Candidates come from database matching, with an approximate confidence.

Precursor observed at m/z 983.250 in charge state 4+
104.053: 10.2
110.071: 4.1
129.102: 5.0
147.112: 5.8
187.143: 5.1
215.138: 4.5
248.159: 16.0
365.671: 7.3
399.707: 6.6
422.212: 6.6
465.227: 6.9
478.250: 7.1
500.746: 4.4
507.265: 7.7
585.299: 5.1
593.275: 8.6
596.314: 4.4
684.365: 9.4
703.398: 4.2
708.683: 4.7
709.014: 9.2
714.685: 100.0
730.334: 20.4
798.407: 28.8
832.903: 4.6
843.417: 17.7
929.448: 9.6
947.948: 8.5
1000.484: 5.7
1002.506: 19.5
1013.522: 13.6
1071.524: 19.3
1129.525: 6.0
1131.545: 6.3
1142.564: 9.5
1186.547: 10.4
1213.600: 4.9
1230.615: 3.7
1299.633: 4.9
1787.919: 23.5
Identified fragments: y1 +K (147.112) | y2 +T (248.159) | y4 +TE (478.250) | y5 +D (593.275) | y6 +H (730.334) | y6^2+ (365.671) | y7 +I (843.417) | y7^2+ (422.212) | y9 +GI (1013.522) | y9^2+ (507.265) | y10 +E (1142.564) | y11 +A (1213.600) | y19^2+ (1071.524) | y19^3+ (714.685) | y1-18 (129.102) | imm(M) (104.053) | imm(H) (110.071)
Best hit: [+42.0106]-KNAEKYAEEDRRKKERVEAVNMAEGIIHDTETK (very likely, 90%)
Share of listed intensity explained: 57%; Bonds covered: 10 of 32; Protein's organism: Homo sapiens; Precursor neutral mass: 3928.971 Da

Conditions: The sample originates from Homo sapiens. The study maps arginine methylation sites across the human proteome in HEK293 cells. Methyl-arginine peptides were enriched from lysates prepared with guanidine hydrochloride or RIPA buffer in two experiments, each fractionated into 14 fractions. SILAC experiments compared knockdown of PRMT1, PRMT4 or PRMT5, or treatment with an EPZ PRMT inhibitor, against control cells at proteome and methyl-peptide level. The sample: strain: HEK293; material: cells; extract: total proteome; method: SILAC labelling; fraction: 11. Fragmented using HCD.